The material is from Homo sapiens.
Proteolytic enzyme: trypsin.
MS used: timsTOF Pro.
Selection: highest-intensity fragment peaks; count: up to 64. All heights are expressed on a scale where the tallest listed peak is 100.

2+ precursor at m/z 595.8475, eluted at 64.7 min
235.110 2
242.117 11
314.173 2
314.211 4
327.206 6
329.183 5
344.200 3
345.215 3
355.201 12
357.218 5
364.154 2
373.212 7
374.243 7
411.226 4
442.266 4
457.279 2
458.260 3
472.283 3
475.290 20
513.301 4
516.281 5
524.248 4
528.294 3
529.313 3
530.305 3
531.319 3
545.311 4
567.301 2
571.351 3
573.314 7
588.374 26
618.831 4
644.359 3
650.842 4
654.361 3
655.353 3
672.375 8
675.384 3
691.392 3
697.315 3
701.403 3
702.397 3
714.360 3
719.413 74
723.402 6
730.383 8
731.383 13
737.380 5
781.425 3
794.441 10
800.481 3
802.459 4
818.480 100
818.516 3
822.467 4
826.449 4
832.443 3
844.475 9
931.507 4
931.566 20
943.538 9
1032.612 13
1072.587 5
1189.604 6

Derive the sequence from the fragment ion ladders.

A neutral mass of 1189.680 Da follows from the precursor at m/z 595.8475 with charge 2+.

y series, reading in from the C-terminus, initial value water plus a proton (19.018):
y? 374.243: +355.225 = a gap, left open
y? 475.290: +101.047 = T
y? 588.374: +113.084 = L/I
y? 719.413: +131.039 = M
y? 818.480: +99.067 = V
y? 931.566: +113.086 = L/I
y? 1032.612: +101.046 = T
MH+ minus the last y ion: 158.08 = maybe A + S, or G + T; order not shown

Starting from a proton (1.007), the b series reads from the N-terminus:
b? 373.212: +372.205 = a gap, left open
b? 472.283: +99.071 = V
b? 931.507: +459.224 = a gap, left open
MH+ minus water minus the last b ion: 241.17 = maybe K + L/I; order not shown

From b 931.507, y 374.243 and the neutral mass: 114.06 = N

From these steps alone: [158.08 Da]TLVMLTN[241.17 Da]. L is written for L/I.

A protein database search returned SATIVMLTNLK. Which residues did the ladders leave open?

The gap of 158.08 is SA, calculated 158.069.
The gap of 241.17 is LK, calculated 241.179.
The peptide's calculated mass is 1189.674 Da.

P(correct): 99%
Peak identities:
* 242.117 = b3-H2O
* 314.211 = TIV internal
* 329.183 = LTN internal
* 344.200 = IVM internal
* 345.215 = a4
* 355.201 = b4-H2O
* 357.218 = y3-NH3
* 373.212 = b4
* 374.243 = y3
* 442.266 = LTNL internal
* 457.279 = y4-H2O
* 458.260 = y4-NH3
* 472.283 = b5
* 475.290 = y4
* 571.351 = y5-NH3
* 588.374 = y5
* 701.403 = y6-H2O
* 702.397 = y6-NH3
* 719.413 = y6
* 800.481 = y7-H2O
* 818.480 = y7
* 931.507 = b9
* 931.566 = y8
* 1032.612 = y9